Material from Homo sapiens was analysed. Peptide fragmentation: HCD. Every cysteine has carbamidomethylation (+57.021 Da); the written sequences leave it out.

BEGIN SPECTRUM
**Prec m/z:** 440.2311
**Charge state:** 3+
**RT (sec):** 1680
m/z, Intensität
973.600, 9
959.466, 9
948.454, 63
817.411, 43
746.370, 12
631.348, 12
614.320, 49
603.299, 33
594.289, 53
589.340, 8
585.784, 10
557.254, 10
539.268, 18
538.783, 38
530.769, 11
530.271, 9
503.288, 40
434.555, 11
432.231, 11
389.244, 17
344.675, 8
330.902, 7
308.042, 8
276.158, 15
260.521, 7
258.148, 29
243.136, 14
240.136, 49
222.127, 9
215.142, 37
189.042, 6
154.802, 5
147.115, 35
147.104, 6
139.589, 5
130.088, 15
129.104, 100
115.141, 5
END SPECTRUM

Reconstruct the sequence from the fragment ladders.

The precursor appears at m/z 440.2311 with charge 3+; its neutral mass is 1317.671 Da.

The y ladder begins at 19.018 (water plus a proton) and is read from the C-terminus:
y1 147.115: +128.097 = K
y2 276.158: +129.043 = E
y3 389.244: +113.086 = L/I
y4 503.288: +114.044 = N
y5 631.348: +128.060 = Q
y6 746.370: +115.022 = D
y7 817.411: +71.041 = A
y8 948.454: +131.043 = M
Last y ion to whole peptide (MH+): 370.22 = a gap that this step does not resolve

That gives <gap 370.22>MADQNLEK; these steps do not settle the rest. Mass does not tell L from I, so L stands for either.

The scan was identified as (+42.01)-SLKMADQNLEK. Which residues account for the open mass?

- (+42.01)-SLK: calculated 370.222, observed 370.22
The whole peptide comes to 1317.660 Da, against 1317.671 measured.

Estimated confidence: 0.99
Fragment assignments: 129.104: y1-H2O+, 130.088: y1-NH3+, 147.115: y1+, 215.142: a2+, 243.136: b2+, 258.148: y2-H2O+, 276.158: y2+, 344.675: b6++, 389.244: y3+, 434.555: parent-NH3+++, 503.288: y4+, 530.271: y9-NH3++, 530.769: y9-NH3++ isotope, 538.783: y9++, 614.320: y5-NH3+, 631.348: y5+, 746.370: y6+, 817.411: y7+, 948.454: y8+